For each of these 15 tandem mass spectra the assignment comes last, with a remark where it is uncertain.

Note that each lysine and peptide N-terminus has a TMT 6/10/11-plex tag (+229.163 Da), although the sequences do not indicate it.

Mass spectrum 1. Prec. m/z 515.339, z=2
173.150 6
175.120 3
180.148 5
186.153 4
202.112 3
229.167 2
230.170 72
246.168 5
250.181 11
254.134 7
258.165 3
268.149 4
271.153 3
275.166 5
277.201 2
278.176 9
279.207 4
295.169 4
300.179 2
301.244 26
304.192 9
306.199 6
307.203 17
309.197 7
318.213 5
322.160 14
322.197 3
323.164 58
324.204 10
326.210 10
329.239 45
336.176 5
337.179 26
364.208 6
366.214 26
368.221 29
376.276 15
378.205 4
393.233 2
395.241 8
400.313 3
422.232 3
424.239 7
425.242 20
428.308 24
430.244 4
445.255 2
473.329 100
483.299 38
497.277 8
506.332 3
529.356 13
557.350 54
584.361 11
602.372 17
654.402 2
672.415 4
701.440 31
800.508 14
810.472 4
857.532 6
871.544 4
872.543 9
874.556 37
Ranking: unidentified

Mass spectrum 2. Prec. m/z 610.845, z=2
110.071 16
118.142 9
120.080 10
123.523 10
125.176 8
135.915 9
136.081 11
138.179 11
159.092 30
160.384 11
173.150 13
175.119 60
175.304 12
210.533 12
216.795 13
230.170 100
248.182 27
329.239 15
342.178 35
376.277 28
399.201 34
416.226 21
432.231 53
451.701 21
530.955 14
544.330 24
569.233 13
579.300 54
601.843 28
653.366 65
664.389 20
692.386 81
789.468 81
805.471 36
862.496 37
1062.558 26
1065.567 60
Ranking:
1. SDFLLGPSR [85%]
Annotated peaks: 120.080 -> imm(F), 175.119 -> y1+, 230.170 -> cleaved tag, 342.178 -> y3-NH3+, 399.201 -> y4-NH3+, 416.226 -> y4+, 432.231 -> b2+, 579.300 -> b3+, 601.843 -> parent-H2O++, 664.389 -> a4+, 692.386 -> b4+, 789.468 -> y7+, 805.471 -> b5+, 862.496 -> b6+

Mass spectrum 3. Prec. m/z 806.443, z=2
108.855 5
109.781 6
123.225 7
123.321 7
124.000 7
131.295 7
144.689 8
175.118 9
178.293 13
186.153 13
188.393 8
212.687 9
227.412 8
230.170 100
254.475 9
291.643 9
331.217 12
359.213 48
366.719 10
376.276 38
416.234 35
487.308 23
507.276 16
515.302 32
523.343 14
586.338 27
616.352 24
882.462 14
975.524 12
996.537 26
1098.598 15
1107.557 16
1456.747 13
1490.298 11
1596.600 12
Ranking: no reliable match

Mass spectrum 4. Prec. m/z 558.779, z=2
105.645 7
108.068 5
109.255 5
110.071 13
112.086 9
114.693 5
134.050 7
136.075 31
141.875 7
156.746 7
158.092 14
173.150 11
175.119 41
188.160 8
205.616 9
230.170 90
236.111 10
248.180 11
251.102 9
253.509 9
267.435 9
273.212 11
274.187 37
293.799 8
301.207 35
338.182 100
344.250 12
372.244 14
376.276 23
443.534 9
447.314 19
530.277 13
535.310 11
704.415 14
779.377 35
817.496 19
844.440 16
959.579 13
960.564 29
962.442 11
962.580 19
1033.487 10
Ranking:
1. AAYEDYR [55%]
Annotated peaks: 112.086 -> imm(R-NH3), 136.075 -> imm(Y), 158.092 -> y1-NH3+, 175.119 -> y1+, 230.170 -> cleaved tag, 273.212 -> a1+, 301.207 -> b1+, 338.182 -> y2+, 344.250 -> a2+, 372.244 -> b2+, 535.310 -> b3+, 779.377 -> b5+

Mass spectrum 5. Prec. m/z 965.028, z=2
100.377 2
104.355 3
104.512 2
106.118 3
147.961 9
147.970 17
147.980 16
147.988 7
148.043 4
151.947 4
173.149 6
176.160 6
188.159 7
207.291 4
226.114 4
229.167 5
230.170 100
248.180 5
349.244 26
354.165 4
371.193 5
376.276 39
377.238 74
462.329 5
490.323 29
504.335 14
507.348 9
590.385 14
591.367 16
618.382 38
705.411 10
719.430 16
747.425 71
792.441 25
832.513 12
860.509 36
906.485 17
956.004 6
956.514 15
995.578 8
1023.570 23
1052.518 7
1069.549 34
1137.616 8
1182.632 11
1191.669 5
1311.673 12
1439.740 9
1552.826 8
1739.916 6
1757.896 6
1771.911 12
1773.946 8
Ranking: no reliable match

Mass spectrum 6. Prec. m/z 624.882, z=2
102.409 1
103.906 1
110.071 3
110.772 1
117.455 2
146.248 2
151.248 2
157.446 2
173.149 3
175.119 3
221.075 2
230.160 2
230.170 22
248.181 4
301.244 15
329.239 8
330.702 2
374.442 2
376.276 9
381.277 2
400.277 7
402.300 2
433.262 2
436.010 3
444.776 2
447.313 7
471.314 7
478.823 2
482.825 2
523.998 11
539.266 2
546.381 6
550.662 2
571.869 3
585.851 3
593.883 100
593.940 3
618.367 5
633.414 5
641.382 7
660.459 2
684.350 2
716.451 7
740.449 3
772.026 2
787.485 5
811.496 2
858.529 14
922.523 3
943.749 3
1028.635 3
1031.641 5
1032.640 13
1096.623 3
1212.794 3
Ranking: not identified

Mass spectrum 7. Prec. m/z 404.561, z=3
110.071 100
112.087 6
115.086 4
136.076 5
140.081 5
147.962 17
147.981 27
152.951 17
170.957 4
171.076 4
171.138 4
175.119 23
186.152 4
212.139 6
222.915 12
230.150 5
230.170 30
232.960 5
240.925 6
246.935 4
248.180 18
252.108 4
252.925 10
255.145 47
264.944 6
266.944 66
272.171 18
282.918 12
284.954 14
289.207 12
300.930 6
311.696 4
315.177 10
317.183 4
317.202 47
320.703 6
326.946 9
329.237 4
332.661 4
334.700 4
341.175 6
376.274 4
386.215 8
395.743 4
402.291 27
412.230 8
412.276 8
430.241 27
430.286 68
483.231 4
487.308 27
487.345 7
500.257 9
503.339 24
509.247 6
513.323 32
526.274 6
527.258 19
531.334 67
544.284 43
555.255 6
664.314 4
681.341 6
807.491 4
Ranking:
1. SLTHNGTPR [98%]
Annotated peaks: 110.071 -> imm(H), 112.087 -> imm(R-NH3), 175.119 -> y1+, 230.170 -> cleaved tag, 252.108 -> internal-HN, 255.145 -> y2-NH3+, 272.171 -> y2+, 289.207 -> a1+, 317.202 -> b1+, 332.661 -> y6-NH3++, 334.700 -> b4++, 341.175 -> y6++, 402.291 -> a2+, 412.230 -> y4-H2O+, 412.276 -> b2-H2O+, 430.241 -> y4+, 430.286 -> b2+, 503.339 -> a3+, 513.323 -> b3-H2O+, 526.274 -> y5-H2O+, 527.258 -> y5-NH3+, 531.334 -> b3+, 544.284 -> y5+, 664.314 -> y6-NH3+, 681.341 -> y6+

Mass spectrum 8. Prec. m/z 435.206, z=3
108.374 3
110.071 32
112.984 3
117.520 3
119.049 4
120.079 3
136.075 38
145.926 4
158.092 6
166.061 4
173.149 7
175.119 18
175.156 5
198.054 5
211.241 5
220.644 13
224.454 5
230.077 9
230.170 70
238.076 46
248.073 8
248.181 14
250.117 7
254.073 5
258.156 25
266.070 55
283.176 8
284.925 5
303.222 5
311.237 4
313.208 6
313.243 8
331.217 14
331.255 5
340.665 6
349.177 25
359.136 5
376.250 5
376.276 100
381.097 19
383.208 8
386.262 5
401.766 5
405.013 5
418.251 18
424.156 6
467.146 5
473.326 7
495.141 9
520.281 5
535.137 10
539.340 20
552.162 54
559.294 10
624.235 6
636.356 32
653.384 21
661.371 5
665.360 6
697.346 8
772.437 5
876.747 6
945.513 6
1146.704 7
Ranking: no reliable match

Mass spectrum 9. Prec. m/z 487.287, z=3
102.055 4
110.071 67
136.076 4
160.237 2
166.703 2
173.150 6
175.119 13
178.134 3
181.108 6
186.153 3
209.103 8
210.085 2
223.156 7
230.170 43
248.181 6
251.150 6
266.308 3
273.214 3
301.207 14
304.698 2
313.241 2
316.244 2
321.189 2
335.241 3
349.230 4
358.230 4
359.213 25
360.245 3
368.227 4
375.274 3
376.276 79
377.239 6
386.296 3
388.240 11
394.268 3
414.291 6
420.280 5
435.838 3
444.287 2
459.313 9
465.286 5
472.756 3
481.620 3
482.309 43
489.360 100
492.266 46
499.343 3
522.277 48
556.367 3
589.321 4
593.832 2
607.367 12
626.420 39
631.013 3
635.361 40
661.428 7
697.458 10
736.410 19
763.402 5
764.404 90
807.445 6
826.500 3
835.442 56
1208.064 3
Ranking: not identified

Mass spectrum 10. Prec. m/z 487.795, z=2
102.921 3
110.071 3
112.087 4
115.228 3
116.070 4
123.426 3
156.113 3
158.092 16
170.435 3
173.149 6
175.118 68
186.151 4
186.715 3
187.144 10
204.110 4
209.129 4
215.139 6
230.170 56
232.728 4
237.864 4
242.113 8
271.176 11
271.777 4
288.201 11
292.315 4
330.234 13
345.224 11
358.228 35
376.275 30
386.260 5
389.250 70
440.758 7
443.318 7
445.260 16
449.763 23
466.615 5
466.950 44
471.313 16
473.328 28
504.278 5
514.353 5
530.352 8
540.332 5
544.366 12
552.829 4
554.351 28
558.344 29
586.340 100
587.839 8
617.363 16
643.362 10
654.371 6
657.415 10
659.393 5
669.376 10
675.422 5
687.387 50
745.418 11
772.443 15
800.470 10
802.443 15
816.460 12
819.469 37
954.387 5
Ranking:
1. AGSLELR [40%]
Annotated peaks: 112.087 -> imm(R-NH3), 158.092 -> y1-NH3+, 175.118 -> y1+, 230.170 -> cleaved tag, 271.176 -> y2-NH3+, 288.201 -> y2+, 330.234 -> a2+, 358.228 -> b2+, 445.260 -> b3+, 530.352 -> a4+, 540.332 -> b4-H2O+, 558.344 -> b4+, 617.363 -> y5+, 659.393 -> a5+, 669.376 -> b5-H2O+, 687.387 -> b5+, 800.470 -> b6+

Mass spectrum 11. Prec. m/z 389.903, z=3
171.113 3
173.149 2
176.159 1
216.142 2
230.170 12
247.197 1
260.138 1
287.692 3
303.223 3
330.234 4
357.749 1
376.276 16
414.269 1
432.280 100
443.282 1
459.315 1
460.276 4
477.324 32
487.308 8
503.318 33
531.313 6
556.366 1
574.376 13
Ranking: unidentified

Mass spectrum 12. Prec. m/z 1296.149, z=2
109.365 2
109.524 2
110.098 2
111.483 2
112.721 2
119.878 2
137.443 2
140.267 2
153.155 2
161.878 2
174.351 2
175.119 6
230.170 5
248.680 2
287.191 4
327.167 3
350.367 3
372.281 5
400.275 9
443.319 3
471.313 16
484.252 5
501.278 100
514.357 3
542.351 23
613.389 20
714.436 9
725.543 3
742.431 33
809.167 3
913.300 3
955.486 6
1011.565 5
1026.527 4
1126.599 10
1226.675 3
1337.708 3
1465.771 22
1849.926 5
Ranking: no peptide assigned

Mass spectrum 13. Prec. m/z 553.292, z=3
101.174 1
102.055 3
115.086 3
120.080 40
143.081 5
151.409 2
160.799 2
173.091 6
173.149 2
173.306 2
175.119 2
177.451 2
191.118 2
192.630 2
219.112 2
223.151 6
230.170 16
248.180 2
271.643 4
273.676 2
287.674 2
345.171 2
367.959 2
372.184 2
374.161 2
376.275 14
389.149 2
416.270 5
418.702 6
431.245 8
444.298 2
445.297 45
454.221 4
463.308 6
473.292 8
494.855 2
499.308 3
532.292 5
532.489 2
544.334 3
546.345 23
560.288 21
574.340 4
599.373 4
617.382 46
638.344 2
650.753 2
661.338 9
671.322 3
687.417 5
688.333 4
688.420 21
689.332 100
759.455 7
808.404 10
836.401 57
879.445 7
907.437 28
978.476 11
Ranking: none found

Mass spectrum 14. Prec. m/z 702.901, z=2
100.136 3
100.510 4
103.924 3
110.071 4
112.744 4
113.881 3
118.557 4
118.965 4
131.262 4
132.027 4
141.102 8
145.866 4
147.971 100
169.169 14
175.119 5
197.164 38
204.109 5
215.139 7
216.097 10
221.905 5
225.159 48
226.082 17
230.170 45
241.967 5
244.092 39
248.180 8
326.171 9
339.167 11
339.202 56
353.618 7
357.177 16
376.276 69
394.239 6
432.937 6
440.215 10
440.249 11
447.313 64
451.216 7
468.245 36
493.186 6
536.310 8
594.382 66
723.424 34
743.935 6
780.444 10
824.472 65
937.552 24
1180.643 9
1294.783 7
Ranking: not identified

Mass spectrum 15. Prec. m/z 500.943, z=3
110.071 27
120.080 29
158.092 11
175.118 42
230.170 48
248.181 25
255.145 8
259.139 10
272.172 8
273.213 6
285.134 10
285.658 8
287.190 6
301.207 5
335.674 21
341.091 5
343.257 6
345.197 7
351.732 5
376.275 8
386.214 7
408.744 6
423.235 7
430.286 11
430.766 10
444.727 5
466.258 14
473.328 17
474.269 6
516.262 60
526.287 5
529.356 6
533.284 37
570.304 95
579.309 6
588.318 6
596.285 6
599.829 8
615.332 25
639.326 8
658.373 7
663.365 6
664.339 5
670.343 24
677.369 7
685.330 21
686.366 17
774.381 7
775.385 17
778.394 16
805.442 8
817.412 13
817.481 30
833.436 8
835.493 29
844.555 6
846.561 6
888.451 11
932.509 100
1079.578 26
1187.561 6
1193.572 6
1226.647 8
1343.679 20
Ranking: unknown

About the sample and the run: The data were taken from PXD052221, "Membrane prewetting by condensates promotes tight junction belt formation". Organism of origin: Canis lupus familiaris. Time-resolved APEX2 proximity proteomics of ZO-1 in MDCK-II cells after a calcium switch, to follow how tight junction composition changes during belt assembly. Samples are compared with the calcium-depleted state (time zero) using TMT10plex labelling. Proteins were digested with trypsin. Recorded on Orbitrap Fusion Lumos.